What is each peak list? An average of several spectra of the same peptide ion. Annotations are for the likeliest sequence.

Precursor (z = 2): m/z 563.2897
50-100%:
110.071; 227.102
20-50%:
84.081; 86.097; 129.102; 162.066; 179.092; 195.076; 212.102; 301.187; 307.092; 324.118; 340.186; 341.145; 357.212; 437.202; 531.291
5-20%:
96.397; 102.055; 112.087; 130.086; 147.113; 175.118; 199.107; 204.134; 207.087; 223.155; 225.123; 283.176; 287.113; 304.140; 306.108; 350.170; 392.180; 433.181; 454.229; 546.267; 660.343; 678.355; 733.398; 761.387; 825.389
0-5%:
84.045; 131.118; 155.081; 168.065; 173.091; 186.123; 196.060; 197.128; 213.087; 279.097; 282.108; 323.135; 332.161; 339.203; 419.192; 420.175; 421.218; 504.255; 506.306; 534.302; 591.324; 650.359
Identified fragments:
| m/z | ion |
|---|---|
| 147.11 | y1 |
| 204.13 | y2 |
| 301.19 | y3 |
| 421.22 | b3 |
| 534.30 | b4 |
| 591.32 | b5 |
| 678.36 | b6 |
| 825.39 | b7 |
| 129.10 | y1-H2O |
| 130.09 | y1-NH3 |
| 186.12 | y2-H2O |
| 283.18 | y3-H2O |
| 660.34 | b6-H2O |
| 761.39 | b7-CH4SO |
| 506.31 | a4 |
| 650.36 | a6 |
| 531.29 | p-CH4SO++ |
| 84.08 | immonium K-NH3 |
| 86.10 | immonium L/I |
| 112.09 | immonium R-NH3 |
Proposed sequence: RTYIGSM[Oxidation]PGK (confidence 90%)
Modified residues: oxidation on M7 | Protein match: Lon protease (lon, P0A9M0) | Residues: 396-405 | Protein's organism: Escherichia coli | Residues the ladder does not order: R1-Y3

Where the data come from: Sample organism: Escherichia coli. Spectra were acquired by HCD fragmentation.